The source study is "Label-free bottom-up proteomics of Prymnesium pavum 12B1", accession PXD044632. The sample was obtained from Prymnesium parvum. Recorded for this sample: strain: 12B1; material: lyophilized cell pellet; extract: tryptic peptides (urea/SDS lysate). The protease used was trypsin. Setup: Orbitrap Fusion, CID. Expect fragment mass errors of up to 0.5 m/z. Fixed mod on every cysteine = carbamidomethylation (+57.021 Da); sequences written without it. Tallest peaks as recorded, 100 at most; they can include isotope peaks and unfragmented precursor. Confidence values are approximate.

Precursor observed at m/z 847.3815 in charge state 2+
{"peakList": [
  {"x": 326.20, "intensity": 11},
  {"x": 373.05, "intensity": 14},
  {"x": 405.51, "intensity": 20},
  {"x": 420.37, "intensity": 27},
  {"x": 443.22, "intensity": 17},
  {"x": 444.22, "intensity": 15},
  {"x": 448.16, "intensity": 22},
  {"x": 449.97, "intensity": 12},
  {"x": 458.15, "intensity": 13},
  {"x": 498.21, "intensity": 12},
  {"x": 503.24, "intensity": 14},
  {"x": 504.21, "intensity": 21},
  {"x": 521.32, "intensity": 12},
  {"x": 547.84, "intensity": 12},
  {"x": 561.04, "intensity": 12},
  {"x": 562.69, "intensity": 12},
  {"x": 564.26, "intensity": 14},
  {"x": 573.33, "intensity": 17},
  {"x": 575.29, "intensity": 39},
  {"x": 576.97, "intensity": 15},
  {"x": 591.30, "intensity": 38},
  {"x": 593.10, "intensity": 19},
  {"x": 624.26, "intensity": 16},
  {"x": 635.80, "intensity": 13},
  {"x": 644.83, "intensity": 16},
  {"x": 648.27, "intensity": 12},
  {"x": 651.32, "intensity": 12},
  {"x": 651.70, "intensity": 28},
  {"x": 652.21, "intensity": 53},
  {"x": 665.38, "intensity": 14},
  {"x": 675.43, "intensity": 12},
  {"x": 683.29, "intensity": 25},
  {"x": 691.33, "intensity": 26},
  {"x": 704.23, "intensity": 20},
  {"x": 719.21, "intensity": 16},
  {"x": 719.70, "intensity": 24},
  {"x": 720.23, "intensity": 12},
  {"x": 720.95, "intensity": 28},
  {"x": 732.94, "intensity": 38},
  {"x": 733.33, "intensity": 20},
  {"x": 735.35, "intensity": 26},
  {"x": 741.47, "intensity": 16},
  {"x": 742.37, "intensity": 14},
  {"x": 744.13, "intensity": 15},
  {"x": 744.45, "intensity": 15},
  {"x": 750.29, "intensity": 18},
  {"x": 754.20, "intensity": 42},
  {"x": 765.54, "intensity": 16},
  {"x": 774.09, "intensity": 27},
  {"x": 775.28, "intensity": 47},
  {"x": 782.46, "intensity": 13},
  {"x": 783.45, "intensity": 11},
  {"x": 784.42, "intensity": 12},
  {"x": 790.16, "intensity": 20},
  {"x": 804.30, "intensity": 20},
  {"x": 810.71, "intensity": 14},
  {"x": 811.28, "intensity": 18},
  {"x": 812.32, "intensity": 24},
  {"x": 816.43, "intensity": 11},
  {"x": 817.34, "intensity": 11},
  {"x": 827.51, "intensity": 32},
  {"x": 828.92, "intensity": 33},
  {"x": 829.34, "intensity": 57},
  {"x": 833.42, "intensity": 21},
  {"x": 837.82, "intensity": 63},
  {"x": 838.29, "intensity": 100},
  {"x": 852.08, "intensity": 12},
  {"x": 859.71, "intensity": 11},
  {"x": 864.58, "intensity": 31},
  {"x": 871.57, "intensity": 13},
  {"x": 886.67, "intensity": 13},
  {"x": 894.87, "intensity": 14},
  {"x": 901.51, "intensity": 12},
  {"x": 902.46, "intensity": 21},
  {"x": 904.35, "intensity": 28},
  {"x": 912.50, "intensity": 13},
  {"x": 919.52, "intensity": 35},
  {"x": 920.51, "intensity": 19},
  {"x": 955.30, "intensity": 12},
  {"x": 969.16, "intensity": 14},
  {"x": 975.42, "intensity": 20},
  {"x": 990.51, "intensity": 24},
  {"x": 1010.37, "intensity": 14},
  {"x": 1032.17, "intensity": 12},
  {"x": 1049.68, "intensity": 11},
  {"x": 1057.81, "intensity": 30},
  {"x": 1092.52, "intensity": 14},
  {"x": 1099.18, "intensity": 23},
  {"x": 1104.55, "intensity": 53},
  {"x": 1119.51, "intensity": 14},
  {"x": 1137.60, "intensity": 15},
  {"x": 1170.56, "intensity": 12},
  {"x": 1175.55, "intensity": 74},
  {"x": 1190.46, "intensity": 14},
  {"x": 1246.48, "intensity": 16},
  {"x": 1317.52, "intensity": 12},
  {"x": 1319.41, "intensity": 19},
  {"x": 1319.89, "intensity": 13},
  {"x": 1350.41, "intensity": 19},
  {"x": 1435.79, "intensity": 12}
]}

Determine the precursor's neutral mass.
The neutral mass is 1692.748 Da, from (m/z − 1.00728) × 2.

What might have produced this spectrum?
  YAAAAAAEAEAEAEAER [0.99]

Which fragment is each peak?
838.29 -> precursor-H2O(2+); 1175.55 -> y11; 1104.55 -> y10; 775.28 -> y7; 575.29 -> y5; 919.52 -> b10; 904.35 -> y8; 990.51 -> b11; 448.16 -> b5; 504.21 -> y4; 975.42 -> y9; 704.23 -> y6; 920.51 -> b10 M+1; 1246.48 -> y12; 1119.51 -> b12; 1190.46 -> b13; 1317.52 -> y13; 901.51 -> b10-H2O